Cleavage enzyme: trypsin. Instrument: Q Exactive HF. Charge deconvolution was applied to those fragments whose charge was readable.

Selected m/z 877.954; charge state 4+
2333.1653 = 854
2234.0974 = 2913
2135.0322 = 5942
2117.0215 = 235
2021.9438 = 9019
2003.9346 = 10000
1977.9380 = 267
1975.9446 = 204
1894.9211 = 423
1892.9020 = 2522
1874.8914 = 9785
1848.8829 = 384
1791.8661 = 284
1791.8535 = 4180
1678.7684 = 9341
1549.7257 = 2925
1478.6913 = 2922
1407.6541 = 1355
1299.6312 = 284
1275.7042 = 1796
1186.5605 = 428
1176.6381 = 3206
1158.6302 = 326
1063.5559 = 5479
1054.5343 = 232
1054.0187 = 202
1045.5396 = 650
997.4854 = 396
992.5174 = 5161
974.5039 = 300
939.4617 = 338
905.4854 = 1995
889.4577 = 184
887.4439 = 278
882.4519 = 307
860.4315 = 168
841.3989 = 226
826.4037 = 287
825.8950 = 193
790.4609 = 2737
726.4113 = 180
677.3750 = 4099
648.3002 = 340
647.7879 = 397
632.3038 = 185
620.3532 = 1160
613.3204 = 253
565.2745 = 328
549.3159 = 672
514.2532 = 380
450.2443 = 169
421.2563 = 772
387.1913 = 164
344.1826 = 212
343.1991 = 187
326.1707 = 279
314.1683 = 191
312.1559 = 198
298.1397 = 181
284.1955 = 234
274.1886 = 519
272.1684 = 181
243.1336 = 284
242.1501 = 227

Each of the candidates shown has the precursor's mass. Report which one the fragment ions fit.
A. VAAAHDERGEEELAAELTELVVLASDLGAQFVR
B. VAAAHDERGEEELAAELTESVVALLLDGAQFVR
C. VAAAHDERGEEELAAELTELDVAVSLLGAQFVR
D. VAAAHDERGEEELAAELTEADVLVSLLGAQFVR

Answer A: VAAAHDERGEEELAAELTELVVLASDLGAQFVR.

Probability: 99%
Marked peaks: 242.1501 (b3), 243.1336 (int EL), 274.1886 (y2), 284.1955 (int VLA), 326.1707 (int ELT-H2O), 344.1826 (int ELT), 387.1913 (int LASD), 421.2563 (y3), 450.2443 (b5), 549.3159 (y4), 565.2745 (b6), 620.3532 (y5), 647.7879 (b12++), 677.3750 (y6), 790.4609 (y7), 905.4854 (y8), 974.5039 (y9-H2O), 992.5174 (y9), 1045.5396 (y10-H2O), 1063.5559 (y10), 1158.6302 (y11-H2O), 1176.6381 (y11), 1275.7042 (y12), 1407.6541 (b13), 1478.6913 (b14), 1549.7257 (b15), 1678.7684 (b16), 1791.8535 (b17), 1874.8914 (b18-H2O), 1892.9020 (b18), 2003.9346 (b19-H2O), 2021.9438 (b19), 2117.0215 (b20-H2O), 2135.0322 (b20), 2234.0974 (b21), 2333.1653 (b22)